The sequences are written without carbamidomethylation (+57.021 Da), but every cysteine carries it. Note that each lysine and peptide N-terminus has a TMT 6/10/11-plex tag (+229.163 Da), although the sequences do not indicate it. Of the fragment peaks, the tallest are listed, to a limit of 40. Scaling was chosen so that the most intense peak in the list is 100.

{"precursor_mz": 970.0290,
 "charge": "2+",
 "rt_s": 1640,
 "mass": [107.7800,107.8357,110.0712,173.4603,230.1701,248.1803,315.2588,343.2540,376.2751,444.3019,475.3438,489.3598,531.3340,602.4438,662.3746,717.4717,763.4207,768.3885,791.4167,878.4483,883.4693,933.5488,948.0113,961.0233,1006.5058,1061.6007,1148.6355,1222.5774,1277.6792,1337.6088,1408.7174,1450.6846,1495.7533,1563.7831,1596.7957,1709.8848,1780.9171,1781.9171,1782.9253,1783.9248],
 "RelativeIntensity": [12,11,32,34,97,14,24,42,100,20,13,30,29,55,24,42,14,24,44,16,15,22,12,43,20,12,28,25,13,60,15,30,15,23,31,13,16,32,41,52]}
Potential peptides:
1. LTSMESQTDDLIK (prob. 99%)
Mods: only the fixed ones
Elemental formula: C77[13C]8H145N17[15N]2O29S
Mass error: +2.5 ppm
Explained intensity: 73%
Bonds covered: 11 of 12
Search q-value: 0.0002
Protein match: Dynein axonemal intermediate chain 1 (DNAI1, Q9UI46)
Protein positions: 266-278
Protein's organism: Homo sapiens
Assigned peaks: 376.2751 [y1]; 230.1701 [whole tag]; 1337.6088 [b10]; 602.4438 [y3]; 791.4167 [b5]; 961.0233 [precursor-18(2+)]; 343.2540 [b1]; 717.4717 [y4]; 1596.7957 [y12]; 1450.6846 [b11]; 489.3598 [y2]; 531.3340 [b3]; 1148.6355 [y8]; 1222.5774 [b9]; 662.3746 [b4]; 315.2588 [a1]; 1563.7831 [b12]; 933.5488 [y6]; 444.3019 [b2]; 1006.5058 [b7]; 878.4483 [b6]; 1495.7533 [y11]; 1408.7174 [y10]; 763.4207 [a5]; 1277.6792 [y9]; 1061.6007 [y7]

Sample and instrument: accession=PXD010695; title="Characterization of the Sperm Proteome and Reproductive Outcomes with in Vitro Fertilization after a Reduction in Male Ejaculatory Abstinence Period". The biological source of the sample is Homo sapiens. Sample details: material: sperm from semen; clinical group: normal. The enzyme used for digestion was trypsin. Run on Orbitrap Fusion, fragmented with HCD.